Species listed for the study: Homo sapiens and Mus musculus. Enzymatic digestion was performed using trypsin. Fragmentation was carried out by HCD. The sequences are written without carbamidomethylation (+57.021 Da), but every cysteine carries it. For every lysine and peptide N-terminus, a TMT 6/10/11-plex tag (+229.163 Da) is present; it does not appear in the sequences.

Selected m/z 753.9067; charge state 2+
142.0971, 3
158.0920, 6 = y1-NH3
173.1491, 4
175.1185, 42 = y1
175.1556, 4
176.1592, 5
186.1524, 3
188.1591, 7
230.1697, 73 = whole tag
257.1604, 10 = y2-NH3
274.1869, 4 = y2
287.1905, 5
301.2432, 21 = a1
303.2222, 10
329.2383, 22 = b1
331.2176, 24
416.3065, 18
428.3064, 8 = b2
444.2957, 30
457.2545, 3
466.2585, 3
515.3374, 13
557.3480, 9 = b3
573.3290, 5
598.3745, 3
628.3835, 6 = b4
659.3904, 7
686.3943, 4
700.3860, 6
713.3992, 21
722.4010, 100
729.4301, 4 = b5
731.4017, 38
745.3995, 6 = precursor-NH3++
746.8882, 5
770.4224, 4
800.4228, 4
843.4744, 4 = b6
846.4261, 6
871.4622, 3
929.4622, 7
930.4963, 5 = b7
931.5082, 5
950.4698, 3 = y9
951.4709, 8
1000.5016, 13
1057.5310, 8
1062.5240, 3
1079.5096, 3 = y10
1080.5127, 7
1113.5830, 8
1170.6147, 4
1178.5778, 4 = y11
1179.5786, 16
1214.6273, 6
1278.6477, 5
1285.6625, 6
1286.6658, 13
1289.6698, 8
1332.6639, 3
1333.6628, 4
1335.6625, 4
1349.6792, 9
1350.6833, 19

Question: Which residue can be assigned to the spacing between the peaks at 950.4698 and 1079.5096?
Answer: Difference 129.0398, in line with glutamate (E) (residue mass 129.0426).

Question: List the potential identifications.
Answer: VVEATNSMTAVR
Match confidence: 90%

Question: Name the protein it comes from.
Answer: Transcriptional regulator ATRX (Atrx, Q61687, Mus musculus), residues 2318 to 2329.

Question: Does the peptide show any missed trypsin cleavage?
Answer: Zero.

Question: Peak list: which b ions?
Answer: b1, b2, b3, b4, b5, b6 and b7.